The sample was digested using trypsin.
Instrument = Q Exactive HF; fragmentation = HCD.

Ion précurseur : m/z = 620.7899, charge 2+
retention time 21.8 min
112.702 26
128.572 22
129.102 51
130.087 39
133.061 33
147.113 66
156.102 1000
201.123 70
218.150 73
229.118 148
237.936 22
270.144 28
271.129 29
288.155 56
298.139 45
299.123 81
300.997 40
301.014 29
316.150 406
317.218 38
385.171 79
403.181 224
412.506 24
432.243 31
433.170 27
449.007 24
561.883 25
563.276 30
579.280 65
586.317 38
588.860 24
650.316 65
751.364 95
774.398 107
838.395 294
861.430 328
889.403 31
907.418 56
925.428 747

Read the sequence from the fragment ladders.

Precursor: m/z 620.7899; charge: 2+; neutral mass: 1239.565 Da.

Series: y; read from: C-terminus; start: water plus a proton (19.018):
y1 147.113: +128.095 = K
y2 218.150: +71.037 = A
y3 317.218: +99.068 = V
y4 432.243: +115.025 = D
y5 579.280: +147.037 = M(+15.99)
y6 650.316: +71.036 = A
y7 751.364: +101.048 = T
y8 838.395: +87.031 = S
y9 925.428: +87.033 = S
From the last y ion up to MH+: 315.14 = unidentified residues

The b series goes from the N-terminus, and its starting value is a proton (1.007):
b 316.150: +315.143 = unidentified residues
b 403.181: +87.031 = S

These singly charged ions give only part of the sequence: [315.143]SSTAM[Oxidation]DVAK.

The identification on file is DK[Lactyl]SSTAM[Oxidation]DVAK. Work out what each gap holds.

315.143 Da is DK[Lactyl], whose residues add up to 315.143.
The peptide's calculated mass is 1239.565 Da.

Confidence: strong, 90%
Assignments: 925.43 [y9] | 316.15 [b2] | 861.43 [y9-64] | 838.40 [y8] | 403.18 [b3] | 774.40 [y8-64] | 751.36 [y7] | 299.12 [b2-17] | 385.17 [b3-18] | 218.15 [y2] | 201.12 [y2-17] | 147.11 [y1] | 579.28 [y5] | 650.32 [y6] | 288.16 [a2] | 907.42 [y9-18] | 129.10 [y1-18] | 298.14 [b2-18] | 130.09 [y1-17] | 317.22 [y3] | 586.32 [y6-64] | 432.24 [y4] | 563.28 [y10(2+)]